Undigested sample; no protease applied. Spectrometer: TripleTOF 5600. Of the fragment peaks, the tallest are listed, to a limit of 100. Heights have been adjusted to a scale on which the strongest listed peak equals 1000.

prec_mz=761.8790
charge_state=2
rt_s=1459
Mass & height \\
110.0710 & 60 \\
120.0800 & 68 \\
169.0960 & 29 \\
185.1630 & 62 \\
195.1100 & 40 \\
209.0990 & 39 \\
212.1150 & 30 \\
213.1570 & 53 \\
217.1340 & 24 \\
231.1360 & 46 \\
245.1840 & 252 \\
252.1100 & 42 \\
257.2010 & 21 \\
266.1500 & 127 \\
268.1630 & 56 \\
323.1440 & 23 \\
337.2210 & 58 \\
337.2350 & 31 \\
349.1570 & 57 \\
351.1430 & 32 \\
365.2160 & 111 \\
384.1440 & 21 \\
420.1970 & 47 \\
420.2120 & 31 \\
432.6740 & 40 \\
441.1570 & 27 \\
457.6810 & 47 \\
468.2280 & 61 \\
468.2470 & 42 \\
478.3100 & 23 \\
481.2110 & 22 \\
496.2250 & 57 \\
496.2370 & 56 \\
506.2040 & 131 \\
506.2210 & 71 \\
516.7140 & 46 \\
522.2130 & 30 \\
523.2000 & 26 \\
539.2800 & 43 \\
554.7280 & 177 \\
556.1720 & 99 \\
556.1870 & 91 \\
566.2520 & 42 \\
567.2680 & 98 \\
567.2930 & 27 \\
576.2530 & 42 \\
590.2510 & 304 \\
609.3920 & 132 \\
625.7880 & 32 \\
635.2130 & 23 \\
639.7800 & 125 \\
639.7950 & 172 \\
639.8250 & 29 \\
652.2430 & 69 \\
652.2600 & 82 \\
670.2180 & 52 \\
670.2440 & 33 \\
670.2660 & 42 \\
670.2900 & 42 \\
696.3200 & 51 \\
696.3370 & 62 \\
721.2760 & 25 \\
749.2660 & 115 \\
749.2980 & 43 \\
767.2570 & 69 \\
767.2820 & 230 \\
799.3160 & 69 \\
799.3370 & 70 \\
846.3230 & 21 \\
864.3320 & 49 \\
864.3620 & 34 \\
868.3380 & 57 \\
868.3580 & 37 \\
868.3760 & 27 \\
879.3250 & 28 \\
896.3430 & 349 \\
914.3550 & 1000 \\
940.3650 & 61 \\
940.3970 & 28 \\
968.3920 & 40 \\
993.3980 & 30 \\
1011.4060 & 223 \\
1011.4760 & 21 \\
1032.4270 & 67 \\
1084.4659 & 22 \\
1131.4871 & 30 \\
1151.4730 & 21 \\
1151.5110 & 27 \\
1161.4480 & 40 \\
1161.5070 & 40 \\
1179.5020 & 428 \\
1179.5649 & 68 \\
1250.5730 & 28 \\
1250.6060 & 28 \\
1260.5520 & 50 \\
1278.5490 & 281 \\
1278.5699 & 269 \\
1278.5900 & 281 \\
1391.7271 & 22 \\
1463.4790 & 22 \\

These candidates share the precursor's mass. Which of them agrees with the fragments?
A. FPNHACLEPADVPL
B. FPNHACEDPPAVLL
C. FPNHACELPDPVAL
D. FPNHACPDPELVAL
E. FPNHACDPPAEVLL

Which one? B, FPNHACEDPPAVLL. Series b and y, matched ions: 6 for A, 18 for B, 7 for C, 7 for D and 11 for E.

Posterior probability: 0.99
Fragment ions: 110.0710 (imm H); 120.0800 (imm F); 169.0960 (int PA); 185.1630 (int VL-CO); 195.1100 (int PP); 209.0990 (int HA); 213.1570 (int VL); 217.1340 (a2); 245.1840 (y2); 252.1100 (int NH); 266.1500 (int PPA); 268.1630 (int PAV); 323.1440 (int NHA); 349.1570 (int PNH); 365.2160 (int PPAV); 420.1970 (int PNHA); 441.1570 (int HACE); 457.6810 (b8^2); 468.2280 (a4); 496.2250 (b4); 506.2040 (b9^2); 523.2000 (int PNHAC); 554.7280 (b10^2); 567.2680 (b5); 590.2510 (b11^2); 609.3920 (y6); 639.7800 (b12^2); 639.8250 (y12^2); 652.2430 (int PNHACE); 652.2600 (b6-H2O); 670.2660 (b6); 696.3200 (b13^2); 799.3160 (b7); 896.3430 (b8-H2O); 914.3550 (b8); 993.3980 (b9-H2O); 1011.4060 (b9); 1161.5070 (b11-H2O); 1179.5020 (b11); 1250.5730 (a12); 1260.5520 (b12-H2O); 1278.5490 (b12); 1278.5900 (y12)